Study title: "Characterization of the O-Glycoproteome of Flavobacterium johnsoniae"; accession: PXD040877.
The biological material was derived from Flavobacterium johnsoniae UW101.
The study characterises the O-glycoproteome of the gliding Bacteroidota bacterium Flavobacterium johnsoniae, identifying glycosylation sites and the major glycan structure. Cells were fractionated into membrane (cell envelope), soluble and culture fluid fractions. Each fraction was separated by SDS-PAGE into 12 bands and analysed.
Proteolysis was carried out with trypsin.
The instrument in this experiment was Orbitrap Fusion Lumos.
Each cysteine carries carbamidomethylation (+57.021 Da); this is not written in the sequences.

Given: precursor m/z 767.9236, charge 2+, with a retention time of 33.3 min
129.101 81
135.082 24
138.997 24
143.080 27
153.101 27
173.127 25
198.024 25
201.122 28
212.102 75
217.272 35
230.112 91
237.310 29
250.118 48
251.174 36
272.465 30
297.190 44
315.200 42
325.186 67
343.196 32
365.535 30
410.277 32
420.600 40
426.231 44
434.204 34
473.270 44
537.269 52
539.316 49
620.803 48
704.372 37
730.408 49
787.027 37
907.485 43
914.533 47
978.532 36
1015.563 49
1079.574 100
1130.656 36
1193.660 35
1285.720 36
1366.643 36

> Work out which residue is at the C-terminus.
Lysine, i.e. K.

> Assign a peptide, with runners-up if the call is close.
AASLLTAISAVKM[+15.9949]DK - 0.99

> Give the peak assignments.
537.269: y4
907.485: y8
978.532: y9
1079.574: y10
143.080: b2
230.112: b3
343.196: b4
129.101: y1-H2O
473.270: y4-CH4SO
730.408: y7-CH4SO
212.102: b3-H2O
325.186: b4-H2O
539.316: b6-H2O
315.200: a4